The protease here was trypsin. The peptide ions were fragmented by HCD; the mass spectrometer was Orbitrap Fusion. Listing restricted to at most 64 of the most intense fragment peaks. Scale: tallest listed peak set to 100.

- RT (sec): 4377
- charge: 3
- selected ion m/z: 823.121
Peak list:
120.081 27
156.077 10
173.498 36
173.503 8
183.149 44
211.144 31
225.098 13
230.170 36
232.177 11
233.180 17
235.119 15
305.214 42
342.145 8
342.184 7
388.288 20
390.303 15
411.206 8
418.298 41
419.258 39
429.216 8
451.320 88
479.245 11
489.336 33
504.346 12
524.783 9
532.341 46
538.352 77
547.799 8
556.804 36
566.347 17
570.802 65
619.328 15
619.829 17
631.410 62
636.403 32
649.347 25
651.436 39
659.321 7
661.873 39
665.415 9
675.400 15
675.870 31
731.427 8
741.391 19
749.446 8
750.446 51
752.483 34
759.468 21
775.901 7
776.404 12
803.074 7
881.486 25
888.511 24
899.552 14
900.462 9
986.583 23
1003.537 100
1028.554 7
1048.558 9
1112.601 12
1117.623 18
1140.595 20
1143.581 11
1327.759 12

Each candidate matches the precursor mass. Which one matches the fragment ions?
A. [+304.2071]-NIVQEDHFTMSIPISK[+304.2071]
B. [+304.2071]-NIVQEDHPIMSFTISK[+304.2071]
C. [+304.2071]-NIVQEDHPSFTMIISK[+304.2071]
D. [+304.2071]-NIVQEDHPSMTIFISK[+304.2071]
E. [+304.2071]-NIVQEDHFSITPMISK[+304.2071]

B = [+304.2071]-NIVQEDHPIMSFTISK[+304.2071].

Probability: 0.99
Identified fragments:
120.081,immonium F
183.149,PI-28 internal
211.144,PI internal
235.119,HP internal
305.214,whole tag
342.184,PIM internal
419.258,b1
429.216,PIMS internal
451.320,y1
479.245,HPIM internal
504.346,a2
532.341,b2
538.352,y2
570.802,b7(2+)
619.328,b8(2+)
619.829,b8(2+) 13C
631.410,b3
651.436,y3
675.870,b9(2+)
741.391,b10(2+)
752.483,y4
759.468,b4
775.901,b11-18(2+)
776.404,b11-18(2+) 13C
888.511,b5
899.552,y5
986.583,y6
1003.537,b6
1112.601,a7
1117.623,y7
1140.595,b7
1327.759,y9